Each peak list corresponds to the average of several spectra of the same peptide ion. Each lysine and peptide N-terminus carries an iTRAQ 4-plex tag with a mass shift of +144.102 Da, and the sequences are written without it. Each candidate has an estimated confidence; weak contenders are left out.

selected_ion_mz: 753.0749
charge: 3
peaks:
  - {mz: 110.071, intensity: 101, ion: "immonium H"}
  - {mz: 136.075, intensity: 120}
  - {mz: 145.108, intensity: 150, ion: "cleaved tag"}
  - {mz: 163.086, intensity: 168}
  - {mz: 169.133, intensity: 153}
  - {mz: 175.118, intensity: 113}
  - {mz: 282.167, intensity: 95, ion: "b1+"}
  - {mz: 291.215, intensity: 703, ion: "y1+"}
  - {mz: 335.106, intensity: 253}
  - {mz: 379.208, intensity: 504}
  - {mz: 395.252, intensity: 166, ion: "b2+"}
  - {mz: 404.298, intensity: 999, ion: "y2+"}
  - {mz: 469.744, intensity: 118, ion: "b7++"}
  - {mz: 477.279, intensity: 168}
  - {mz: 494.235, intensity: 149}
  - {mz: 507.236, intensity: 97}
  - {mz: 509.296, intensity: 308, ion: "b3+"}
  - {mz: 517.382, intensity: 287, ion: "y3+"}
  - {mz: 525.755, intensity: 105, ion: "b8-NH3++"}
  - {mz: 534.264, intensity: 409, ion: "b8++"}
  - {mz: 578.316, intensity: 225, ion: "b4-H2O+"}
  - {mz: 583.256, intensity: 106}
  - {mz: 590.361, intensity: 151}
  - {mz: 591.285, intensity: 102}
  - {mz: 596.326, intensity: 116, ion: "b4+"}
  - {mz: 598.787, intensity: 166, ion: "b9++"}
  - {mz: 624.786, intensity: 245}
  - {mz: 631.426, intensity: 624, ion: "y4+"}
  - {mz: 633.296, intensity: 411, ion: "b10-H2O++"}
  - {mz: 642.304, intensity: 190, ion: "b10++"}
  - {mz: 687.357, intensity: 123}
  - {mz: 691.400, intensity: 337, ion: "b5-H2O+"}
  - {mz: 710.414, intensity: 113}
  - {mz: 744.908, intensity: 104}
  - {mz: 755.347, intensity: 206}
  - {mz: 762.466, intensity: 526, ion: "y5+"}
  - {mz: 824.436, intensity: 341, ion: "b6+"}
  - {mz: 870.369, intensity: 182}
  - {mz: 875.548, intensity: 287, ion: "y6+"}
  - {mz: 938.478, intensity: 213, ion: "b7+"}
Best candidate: HINSIDNEESVIMNILK
Confidence: 0.99
PTMs: only the fixed ones
Elemental formula: C92[13C]6H165N25[15N]2O31S
Calculated monoisotopic mass: 2256.2028 Da
Cleavages seen: 15 of 16
Residues the ladder does not order: I5-D6

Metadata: The sample comes from Plasmodium falciparum. The method of fragmentation was HCD.